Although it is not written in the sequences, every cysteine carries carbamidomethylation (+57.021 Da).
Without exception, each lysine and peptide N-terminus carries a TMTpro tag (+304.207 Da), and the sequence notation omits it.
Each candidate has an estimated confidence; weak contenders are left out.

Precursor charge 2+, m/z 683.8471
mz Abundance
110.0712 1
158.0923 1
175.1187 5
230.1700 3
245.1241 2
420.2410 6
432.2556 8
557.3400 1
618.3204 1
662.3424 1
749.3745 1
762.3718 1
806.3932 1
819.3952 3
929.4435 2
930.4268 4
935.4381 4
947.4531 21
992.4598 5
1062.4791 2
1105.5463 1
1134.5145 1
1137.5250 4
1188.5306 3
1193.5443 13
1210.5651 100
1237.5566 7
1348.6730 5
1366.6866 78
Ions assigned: 175.1187 y1 | 432.2556 y4 | 618.3204 y6 | 762.3718 y8 | 819.3952 y9 | 947.4531 y10 | 420.2410 b1 | 662.3424 b4 | 749.3745 b5 | 806.3932 b6 | 935.4381 b7 | 992.4598 b8 | 1105.5463 b9 | 158.0923 y1-17 | 245.1241 y2-17 | 929.4435 y10-18 | 930.4268 y10-17 | 1366.6866 precursor
Candidates, best first:
  DQGGSGEGLSR (high, 99%)
Modified residues: only the fixed ones | Chemical formula: C48[13C]7H92N16[15N]2O22 | Theoretical neutral mass: 1365.6809 Da | Explained intensity: 51% | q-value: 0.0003 | Neutral mass: 1365.680 Da | Order not shown by the fragments: none

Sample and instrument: organism=Rattus norvegicus. Recorded for this sample: material: hippocampus; time: young adult (8 weeks old at start); extract: phosphopeptide enrichment; tmt mix: ethanol gavage and water gavage rats; fraction: 3. Protease: trypsin. Instrument | Q Exactive HF.